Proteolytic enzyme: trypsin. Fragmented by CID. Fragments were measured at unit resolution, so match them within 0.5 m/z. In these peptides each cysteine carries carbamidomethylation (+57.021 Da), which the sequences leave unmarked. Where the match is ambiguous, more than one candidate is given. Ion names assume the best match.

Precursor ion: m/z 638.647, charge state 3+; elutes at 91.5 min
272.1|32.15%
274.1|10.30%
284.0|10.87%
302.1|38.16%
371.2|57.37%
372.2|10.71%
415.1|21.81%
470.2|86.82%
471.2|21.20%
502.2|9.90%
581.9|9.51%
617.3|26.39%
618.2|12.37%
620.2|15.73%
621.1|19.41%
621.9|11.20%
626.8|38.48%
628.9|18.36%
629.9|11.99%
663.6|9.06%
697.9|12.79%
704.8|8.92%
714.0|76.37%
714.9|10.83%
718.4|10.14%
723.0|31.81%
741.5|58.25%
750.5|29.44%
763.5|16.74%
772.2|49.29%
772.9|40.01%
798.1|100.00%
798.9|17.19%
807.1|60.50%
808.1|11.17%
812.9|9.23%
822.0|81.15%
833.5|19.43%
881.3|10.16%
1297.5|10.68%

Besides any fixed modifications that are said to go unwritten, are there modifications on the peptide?
No.

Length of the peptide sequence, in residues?
Its length is 16 residues.

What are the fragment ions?
y_2+ +PR: 272.1
y_3+ +V: 371.2
y_4+ +V: 470.2
y_5+ +F: 617.3
y_6+ +T: 718.4
y_7+ +D: 833.5
y_10++ +ESL: 581.9
y_11++ +Y: 663.6
y_13++ +SS: 750.5
y_14++ +L: 807.1
b_2+ +DW: 302.1
b_3+ +L: 415.1
b_4+ +S: 502.2
b_7+ +SYE: 881.3
b_11+: 1297.5
b_12++ +F: 723.0
b_13++ +V: 772.2
b_14++ +V: 822.0
y_12-H2O++: 697.9
b_2-H2O+: 284.0
b_12-H2O++: 714.0
b_13-H2O++: 763.5
b_14-H2O++: 812.9
a_2+: 274.1
y_3+ isotope: 372.2
y_4+ isotope: 471.2
y_5+ isotope: 618.2

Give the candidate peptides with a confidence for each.
DWLSSYESLDTFVVPR
Estimated probability: 0.99

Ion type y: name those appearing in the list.
y2, y3, y4, y5, y6, y7, y10, y11, y13 and y14.

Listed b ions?
b2, b3, b4, b7, b11, b12, b13 and b14.

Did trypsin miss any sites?
Zero missed sites.